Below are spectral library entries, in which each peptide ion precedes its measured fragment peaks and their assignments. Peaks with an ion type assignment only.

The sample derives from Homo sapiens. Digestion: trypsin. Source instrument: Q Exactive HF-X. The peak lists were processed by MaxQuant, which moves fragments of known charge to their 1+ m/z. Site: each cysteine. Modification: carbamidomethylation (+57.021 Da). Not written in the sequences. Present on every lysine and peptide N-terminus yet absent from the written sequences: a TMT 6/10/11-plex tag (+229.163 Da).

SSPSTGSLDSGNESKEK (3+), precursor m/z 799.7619
230.171 : 33.9 (whole tag);
289.208 : 3.8 (a(1));
317.203 : 11.0 (b(1));
376.240 : 6.8 (a(2));
376.277 : 8.6 (y(1));
386.225 : 1.8 (b(2)-H2O);
404.235 : 14.4 (b(2));
431.793 : 1.3 (y(3) 2+);
505.319 : 4.3 (y(2));
588.319 : 3.1 (b(4));
661.374 : 1.5 (a(5));
689.369 : 2.5 (b(5));
746.389 : 2.5 (b(6));
833.423 : 4.4 (b(7));
862.580 : 1.5 (y(3));
946.509 : 1.5 (b(8));
949.611 : 11.4 (y(4));
1043.524 : 1.6 (b(9)-H2O);
1061.535 : 11.7 (b(9));
1078.654 : 3.6 (y(5));
1192.698 : 2.2 (y(6));
1249.718 : 5.2 (y(7));
1318.733 : 2.1 (y(8)-H2O);
1336.751 : 27.8 (y(8));
1448.672 : 1.4 (b(13));
1451.778 : 5.5 (y(9));
1564.864 : 2.5 (y(10));
1651.899 : 1.8 (y(11));
1708.918 : 4.1 (y(12));
1809.966 : 3.6 (y(13));
1892.971 : 1.9 (b(15));
1896.996 : 3.1 (y(14));
1976.041 : 2.0 (y(15)-H2O);
1994.050 : 11.9 (y(15));
2022.009 : 3.1 (b(16));
2081.085 : 4.3 (y(16));
2397.280 : 100.0 (precursor)
Certainty: 99%